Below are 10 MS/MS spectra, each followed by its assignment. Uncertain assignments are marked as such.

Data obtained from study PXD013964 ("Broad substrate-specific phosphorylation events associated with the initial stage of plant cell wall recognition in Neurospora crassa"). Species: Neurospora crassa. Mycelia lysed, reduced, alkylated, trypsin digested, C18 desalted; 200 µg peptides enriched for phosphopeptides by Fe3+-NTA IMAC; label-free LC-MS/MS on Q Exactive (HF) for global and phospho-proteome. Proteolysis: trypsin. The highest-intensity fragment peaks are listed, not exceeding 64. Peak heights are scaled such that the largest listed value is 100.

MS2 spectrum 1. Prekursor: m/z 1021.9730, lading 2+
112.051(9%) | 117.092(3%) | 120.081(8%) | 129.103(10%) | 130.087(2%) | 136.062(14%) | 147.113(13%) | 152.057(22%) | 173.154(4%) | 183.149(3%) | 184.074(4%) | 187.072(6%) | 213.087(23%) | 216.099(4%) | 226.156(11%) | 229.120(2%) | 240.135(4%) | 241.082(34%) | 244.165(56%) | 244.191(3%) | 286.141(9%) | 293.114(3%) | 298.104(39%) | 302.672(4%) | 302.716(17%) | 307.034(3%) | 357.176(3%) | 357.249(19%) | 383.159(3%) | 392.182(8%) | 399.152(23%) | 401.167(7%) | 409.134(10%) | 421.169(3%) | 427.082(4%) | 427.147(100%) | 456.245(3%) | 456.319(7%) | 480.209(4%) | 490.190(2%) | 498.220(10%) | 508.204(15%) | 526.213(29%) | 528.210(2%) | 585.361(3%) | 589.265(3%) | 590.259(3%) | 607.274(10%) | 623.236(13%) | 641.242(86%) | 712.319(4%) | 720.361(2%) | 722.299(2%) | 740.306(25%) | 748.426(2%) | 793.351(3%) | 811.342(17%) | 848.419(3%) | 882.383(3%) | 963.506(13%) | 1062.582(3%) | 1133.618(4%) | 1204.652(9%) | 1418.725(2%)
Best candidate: (-17.03)-QEGS(+79.97)IGFGAAGDVVVFAVEK
Confidence: 50%
Competing matches: none close
Matched peaks:
b3: 298.104
b2: 241.082
a2: 213.087
y1: 147.113
y1-18: 129.103
y12: 1204.652
immonium F: 120.081
b5-98: 480.209
y11: 1133.618
y10: 1062.582
y1-17: 130.087

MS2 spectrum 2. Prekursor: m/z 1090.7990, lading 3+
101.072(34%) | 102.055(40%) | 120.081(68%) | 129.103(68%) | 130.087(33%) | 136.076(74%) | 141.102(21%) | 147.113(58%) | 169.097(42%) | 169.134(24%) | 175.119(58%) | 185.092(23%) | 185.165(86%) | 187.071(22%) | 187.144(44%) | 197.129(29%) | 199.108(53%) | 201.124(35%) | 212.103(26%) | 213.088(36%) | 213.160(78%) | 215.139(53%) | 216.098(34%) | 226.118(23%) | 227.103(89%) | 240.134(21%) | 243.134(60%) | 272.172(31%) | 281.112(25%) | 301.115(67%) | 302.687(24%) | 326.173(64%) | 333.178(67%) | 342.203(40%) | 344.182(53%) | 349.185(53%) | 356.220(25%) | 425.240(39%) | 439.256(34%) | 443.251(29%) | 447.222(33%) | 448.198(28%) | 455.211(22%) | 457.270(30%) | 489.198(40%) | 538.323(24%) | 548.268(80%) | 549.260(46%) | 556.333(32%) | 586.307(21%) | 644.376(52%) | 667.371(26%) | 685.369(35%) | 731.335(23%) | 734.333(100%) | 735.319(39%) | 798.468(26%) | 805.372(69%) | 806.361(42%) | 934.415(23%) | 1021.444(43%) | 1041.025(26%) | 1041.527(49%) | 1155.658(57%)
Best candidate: no peptide assigned

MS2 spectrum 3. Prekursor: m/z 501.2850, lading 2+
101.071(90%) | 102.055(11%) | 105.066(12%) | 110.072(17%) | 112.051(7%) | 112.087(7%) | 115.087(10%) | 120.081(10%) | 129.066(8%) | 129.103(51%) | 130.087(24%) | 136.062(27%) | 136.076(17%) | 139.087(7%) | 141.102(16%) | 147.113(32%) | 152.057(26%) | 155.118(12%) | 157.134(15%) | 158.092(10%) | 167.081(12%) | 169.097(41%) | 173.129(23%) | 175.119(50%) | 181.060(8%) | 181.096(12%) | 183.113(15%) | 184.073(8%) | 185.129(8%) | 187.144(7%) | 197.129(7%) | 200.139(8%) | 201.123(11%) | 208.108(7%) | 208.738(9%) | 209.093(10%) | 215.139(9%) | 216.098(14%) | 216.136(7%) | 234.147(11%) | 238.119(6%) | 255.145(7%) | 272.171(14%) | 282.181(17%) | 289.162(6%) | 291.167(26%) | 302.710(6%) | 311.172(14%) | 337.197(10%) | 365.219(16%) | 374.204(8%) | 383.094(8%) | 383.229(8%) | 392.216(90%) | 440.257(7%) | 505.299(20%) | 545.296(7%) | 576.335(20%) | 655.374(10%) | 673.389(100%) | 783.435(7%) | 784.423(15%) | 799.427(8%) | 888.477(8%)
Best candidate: unidentified

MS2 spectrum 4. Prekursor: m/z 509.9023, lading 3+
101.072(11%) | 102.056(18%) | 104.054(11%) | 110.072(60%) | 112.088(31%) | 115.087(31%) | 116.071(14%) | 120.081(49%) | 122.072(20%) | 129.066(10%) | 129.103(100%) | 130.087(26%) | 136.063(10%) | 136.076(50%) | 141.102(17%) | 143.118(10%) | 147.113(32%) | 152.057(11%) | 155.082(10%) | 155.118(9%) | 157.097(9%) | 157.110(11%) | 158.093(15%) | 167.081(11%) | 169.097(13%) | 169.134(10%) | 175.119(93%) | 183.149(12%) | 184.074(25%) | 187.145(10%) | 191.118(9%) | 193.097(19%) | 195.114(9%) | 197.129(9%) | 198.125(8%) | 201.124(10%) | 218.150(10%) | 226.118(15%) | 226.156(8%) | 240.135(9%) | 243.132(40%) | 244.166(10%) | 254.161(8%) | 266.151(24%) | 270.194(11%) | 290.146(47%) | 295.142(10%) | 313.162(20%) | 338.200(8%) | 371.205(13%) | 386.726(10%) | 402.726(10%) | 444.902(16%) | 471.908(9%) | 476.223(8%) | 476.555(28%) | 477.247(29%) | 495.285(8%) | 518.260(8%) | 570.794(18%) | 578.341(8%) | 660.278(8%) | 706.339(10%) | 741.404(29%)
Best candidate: RRGDAS(+79.97)VSTIDDR
Confidence: 90%
Competing matches: none close
Molecular formula: C56H99N22O26P
Monoisotopic mass: 1526.6838 Da
Matched peaks:
y1: 175.119
y2: 290.146
b4(2+): 243.132
immonium R-17: 112.088
precursor-98(3+): 477.247
b6-98(2+): 313.162
b11-98(2+): 570.794
y1-17: 158.093
b2(2+): 157.110
y6: 706.339
y4: 518.260

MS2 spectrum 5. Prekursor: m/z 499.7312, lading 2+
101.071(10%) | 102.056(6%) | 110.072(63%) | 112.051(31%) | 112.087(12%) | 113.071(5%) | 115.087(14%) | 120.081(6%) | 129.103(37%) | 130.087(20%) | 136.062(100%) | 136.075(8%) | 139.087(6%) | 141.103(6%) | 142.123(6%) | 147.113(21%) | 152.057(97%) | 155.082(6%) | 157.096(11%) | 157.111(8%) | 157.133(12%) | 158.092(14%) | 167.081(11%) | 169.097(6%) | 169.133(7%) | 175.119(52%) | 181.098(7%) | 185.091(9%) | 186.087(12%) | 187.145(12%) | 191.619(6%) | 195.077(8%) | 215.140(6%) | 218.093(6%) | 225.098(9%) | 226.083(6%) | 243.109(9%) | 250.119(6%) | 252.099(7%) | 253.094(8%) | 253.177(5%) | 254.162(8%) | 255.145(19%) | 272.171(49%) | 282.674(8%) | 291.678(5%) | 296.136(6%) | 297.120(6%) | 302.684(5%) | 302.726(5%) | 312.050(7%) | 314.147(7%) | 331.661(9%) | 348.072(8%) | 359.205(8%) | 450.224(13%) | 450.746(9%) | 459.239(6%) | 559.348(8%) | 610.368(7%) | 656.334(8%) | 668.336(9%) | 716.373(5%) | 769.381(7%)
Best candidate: no confident match

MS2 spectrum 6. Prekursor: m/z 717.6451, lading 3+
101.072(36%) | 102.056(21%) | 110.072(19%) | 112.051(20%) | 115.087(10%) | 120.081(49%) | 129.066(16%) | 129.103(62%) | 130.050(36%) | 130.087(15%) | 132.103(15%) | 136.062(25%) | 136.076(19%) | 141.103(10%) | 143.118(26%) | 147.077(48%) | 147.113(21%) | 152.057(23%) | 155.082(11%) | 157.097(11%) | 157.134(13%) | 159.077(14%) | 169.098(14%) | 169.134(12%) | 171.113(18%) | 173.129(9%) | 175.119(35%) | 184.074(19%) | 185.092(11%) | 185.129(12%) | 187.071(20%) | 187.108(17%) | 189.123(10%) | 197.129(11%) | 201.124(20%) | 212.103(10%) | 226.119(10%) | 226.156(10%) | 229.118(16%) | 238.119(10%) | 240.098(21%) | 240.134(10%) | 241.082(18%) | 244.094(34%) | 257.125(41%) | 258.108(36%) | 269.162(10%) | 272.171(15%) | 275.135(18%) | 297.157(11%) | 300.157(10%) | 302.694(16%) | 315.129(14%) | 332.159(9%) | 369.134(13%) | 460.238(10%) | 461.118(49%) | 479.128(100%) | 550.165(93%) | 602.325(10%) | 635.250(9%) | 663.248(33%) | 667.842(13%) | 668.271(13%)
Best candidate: no peptide assigned

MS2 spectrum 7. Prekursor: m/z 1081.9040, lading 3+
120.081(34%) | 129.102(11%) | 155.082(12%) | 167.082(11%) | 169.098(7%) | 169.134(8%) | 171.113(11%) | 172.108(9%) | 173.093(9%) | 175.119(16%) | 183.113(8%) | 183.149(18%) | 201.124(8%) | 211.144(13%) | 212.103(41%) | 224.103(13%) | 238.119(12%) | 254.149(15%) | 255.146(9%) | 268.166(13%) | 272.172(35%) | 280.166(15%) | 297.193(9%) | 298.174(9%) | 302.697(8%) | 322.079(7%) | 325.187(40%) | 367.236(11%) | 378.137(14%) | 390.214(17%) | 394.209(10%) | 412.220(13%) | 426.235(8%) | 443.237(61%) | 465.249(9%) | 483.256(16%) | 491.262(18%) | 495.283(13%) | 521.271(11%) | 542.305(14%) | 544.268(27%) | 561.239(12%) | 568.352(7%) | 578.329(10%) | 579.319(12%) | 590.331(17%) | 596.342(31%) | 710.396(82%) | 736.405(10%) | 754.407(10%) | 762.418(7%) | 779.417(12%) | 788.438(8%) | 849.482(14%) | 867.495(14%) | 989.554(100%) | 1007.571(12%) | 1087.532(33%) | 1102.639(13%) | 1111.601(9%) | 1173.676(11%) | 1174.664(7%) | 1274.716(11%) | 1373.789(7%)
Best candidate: unassigned

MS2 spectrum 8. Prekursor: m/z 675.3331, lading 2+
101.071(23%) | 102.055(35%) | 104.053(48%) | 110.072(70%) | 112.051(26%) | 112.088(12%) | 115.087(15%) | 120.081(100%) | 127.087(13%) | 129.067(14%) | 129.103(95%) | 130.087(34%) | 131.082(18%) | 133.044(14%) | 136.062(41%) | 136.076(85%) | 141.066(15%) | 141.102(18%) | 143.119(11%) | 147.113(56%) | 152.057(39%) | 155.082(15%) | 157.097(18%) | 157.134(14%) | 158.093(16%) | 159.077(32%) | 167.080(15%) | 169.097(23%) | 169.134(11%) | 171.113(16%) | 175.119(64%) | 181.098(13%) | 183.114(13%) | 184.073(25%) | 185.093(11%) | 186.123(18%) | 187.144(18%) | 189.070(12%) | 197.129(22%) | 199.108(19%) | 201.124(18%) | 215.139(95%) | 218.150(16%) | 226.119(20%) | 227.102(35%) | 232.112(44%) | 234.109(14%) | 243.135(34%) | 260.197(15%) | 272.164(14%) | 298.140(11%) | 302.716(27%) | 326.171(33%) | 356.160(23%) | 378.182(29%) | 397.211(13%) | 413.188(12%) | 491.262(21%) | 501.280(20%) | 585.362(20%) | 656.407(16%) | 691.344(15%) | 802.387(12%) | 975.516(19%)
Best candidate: unknown

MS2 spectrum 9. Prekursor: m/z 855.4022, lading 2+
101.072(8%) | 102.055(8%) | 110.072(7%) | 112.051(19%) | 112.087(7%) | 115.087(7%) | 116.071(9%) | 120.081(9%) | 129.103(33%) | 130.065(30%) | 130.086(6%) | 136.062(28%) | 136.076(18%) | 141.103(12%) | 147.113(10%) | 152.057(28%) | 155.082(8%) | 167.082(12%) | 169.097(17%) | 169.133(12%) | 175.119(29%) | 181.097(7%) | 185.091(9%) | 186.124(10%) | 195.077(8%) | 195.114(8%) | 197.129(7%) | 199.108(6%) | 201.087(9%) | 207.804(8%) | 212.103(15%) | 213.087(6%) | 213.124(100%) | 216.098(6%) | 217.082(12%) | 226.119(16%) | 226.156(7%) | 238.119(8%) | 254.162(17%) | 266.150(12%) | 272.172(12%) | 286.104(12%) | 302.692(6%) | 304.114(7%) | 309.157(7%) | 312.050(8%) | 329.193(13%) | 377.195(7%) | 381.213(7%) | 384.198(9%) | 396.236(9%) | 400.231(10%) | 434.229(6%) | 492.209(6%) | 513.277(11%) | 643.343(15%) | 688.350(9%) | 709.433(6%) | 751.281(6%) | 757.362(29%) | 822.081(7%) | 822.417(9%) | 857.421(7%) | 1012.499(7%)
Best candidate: unknown

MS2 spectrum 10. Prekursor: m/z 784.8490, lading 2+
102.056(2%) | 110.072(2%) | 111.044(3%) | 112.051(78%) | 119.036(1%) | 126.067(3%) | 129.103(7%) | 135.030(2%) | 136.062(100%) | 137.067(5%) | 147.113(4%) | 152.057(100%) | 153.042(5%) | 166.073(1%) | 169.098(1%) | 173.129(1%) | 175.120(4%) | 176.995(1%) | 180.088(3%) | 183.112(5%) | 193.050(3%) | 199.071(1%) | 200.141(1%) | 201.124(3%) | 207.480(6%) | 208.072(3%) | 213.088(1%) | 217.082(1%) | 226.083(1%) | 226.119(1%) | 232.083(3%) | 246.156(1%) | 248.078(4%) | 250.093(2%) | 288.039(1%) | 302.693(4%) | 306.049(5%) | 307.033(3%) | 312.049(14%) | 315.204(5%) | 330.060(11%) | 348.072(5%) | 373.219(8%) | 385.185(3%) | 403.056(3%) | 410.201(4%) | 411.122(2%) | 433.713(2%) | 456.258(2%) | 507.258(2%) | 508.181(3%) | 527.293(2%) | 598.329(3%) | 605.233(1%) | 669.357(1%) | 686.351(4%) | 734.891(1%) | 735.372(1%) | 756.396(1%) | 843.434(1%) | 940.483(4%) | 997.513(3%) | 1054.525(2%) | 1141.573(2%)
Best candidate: no confident match